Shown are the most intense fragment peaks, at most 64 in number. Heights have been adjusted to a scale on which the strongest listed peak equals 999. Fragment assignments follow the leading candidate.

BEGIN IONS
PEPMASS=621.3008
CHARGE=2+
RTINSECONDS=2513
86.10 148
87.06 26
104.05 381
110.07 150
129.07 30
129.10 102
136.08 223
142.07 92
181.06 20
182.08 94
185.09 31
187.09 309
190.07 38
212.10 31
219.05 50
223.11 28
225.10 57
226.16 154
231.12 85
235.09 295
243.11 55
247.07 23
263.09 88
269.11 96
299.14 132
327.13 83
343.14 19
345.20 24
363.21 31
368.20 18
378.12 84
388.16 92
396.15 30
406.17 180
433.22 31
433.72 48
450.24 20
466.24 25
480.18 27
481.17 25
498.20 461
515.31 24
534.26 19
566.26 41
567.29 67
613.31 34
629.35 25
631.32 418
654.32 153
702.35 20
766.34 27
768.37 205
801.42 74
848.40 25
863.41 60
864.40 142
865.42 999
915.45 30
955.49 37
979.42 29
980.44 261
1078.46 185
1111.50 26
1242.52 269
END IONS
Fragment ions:
86.10,imm L/I
87.06,imm N
110.07,imm H
136.08,imm Y
181.06,b2-H2O
182.08,y1
243.11,internal GAN
269.11,y2
299.14,a4
327.13,b4
363.21,internal PKH
388.16,y3-H2O
406.17,y3
450.24,internal PKHS
480.18,b6-H2O
481.17,b6-NH3
498.20,b6
534.26,y4
613.31,y5-H2O
631.32,y5
801.42,y7
Best hit: (-17.03)-QSGANGLPKHSY
Conf.: 0.99
Molecular formula: C54H80N16O18; Mass error: +2.7 ppm; Intensity explained: 34%; Cleavages seen: 8 of 11; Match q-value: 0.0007; From protein: Sarcoplasmic/endoplasmic reticulum calcium ATPase regulator ARLN (ARLN, Q8WVX3); Residues the ladder does not order: Q1-A4
Further peaks fit a co-eluting peptide: MMDPNSTQRY, 2+, precursor 621.77. Ions: b2 263.09, b3 378.12, y3 466.24, y4 567.29, y5 654.32, y6 768.37, y7 865.42, y8 980.44

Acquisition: This one is from Homo sapiens. Sample details: extract: MHC class I immunoprecipitated peptides. The peptides went into the measurement without being digested by a protease. Data were collected on orbitrap.